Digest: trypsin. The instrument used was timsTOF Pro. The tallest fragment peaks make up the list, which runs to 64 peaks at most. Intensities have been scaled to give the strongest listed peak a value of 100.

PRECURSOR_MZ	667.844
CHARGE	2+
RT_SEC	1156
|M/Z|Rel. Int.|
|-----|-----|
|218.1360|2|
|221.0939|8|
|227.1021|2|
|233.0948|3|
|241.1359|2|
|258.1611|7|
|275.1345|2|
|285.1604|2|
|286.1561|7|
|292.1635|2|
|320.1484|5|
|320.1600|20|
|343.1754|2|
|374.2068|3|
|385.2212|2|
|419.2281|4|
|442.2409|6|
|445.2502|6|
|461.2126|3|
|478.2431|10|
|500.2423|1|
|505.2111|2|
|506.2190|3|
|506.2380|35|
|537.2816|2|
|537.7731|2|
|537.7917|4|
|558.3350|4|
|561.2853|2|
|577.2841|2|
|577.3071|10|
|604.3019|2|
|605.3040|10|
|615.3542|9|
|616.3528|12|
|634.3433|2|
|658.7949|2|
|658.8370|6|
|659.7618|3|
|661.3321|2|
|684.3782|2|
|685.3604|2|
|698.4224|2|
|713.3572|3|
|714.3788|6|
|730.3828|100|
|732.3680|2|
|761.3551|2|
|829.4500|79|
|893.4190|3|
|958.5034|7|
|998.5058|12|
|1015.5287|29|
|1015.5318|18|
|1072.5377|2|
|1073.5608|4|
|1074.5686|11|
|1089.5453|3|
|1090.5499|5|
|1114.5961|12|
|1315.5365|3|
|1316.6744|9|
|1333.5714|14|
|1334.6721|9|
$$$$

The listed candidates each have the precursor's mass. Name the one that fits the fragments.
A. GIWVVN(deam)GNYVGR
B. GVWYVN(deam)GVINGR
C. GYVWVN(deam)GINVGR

C, namely GYVWVN(deam)GINVGR.

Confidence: 0.99
Annotation: 221.0939 is b2 | 258.1611 is int VW-28 | 286.1561 is int VW | 292.1635 is a3 | 320.1600 is b3 | 385.2212 is int VWV | 445.2502 is y4 | 478.2431 is a4 | 506.2380 is b4 | 558.3350 is y5 | 577.3071 is a5 | 605.3040 is b5 | 615.3542 is y6 | 658.8370 is parent-18^2 | 713.3572 is y7-17 | 730.3828 is y7 | 829.4500 is y8 | 998.5058 is y9-17 | 1015.5318 is y9 | 1114.5961 is y10 | 1334.6721 is parent